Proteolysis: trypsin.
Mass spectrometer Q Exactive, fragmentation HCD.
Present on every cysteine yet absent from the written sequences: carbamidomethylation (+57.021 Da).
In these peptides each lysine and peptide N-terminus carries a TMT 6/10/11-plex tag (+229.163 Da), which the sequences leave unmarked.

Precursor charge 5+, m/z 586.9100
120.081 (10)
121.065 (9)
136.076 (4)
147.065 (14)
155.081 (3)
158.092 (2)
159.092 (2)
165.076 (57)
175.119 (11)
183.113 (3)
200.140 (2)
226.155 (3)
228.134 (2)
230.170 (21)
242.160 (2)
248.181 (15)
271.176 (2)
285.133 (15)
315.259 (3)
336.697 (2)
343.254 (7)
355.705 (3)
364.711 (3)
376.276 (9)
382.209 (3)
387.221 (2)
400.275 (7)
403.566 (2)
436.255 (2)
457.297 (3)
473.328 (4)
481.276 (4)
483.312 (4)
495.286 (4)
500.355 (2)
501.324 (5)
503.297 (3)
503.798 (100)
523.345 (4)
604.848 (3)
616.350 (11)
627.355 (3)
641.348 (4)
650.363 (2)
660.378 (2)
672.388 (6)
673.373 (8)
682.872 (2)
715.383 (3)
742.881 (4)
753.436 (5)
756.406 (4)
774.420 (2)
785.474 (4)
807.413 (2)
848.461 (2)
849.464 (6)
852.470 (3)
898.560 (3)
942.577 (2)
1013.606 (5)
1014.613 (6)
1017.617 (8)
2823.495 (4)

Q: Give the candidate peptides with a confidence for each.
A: IGTDGTQVAM[Oxidation]VQFTDDPRTEFK (prob. 90%)

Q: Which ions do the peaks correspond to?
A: y6++ at 503.798; whole tag at 230.170; b4+ at 616.350; imm F at 120.081; y1+ at 376.276; b5+ at 673.373; b2+ at 400.275; b1+ at 343.254; y4+ at 753.436; b3+ at 501.324; b3-H2O+ at 483.312; y2+ at 523.345; y10++ at 742.881; b6-H2O+ at 756.406; a3+ at 473.328; y6-NH3++ at 495.286; a1+ at 315.259; QV internal at 228.134; QV-CO internal at 200.140; b6+ at 774.420

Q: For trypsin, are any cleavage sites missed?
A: 1 skipped, after R18.

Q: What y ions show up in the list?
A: y1, y2, y4, y6 and y10.

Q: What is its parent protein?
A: Collagen alpha-1(XIV) chain (COL14A1, Q05707), residues 1065 to 1086.

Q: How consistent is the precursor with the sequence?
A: Using the theoretical m/z of 586.9052, one obtains an error of +8.1 ppm.